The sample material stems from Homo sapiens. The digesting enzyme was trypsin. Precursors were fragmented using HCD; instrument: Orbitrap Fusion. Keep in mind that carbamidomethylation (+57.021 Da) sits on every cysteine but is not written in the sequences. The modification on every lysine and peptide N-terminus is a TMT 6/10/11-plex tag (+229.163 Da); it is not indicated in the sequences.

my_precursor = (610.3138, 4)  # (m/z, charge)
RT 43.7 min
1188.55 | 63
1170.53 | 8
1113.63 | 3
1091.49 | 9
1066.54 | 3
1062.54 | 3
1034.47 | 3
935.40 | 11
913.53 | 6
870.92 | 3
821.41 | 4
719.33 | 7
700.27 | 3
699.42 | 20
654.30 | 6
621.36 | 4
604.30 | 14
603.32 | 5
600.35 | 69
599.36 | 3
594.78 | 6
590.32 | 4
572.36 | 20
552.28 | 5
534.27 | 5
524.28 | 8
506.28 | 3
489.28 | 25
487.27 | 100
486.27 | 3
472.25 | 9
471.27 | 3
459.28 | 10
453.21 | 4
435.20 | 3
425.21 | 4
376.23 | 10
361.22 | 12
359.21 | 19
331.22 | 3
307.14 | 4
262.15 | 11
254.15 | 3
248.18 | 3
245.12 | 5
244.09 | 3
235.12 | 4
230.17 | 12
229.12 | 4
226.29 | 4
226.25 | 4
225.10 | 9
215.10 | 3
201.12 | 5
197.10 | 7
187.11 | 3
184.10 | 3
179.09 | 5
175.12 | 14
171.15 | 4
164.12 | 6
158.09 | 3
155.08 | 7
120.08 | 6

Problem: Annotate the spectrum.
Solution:
m/z 175.12: y1
m/z 262.15: y2
m/z 361.22: y3
m/z 489.28: y4
m/z 604.30: y5
m/z 719.33: y6
m/z 935.40: y8
m/z 1034.47: y9
m/z 1091.49: y10
m/z 1188.55: y11
m/z 594.78: y11++
m/z 359.21: b1
m/z 487.27: b2
m/z 600.35: b3
m/z 699.42: b4
m/z 1113.63: b8
m/z 158.09: y1-NH3
m/z 245.12: y2-NH3
m/z 471.27: y4-H2O
m/z 472.25: y4-NH3
m/z 1170.53: y11-H2O
m/z 654.30: y12-H2O++
m/z 331.22: a1
m/z 459.28: a2
m/z 572.36: a3
m/z 155.08: int PG
m/z 187.11: int VS
m/z 197.10: int SH-CO
m/z 201.12: int LS
m/z 215.10: int VD
m/z 225.10: int SH
m/z 229.12: int DL
m/z 235.12: int HP
m/z 244.09: int DQ
m/z 254.15: int PGV
m/z 453.21: int DLSH
m/z 230.17: tag ion

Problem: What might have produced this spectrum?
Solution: EQIVVDLSHPGVSEDDQVSR
Confidence: firm, 99%

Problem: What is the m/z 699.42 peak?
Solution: m/z 699.42 is due to b4, that is, the first 4 residues (EQIV), charge 1+.

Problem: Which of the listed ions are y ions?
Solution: y1, y2, y3, y4, y5, y6, y8, y9, y10 and y11.

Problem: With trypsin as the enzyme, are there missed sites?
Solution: No missed cleavages.

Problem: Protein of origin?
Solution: UDP-glucose 6-dehydrogenase (UGDH, O60701), residues 374 to 393.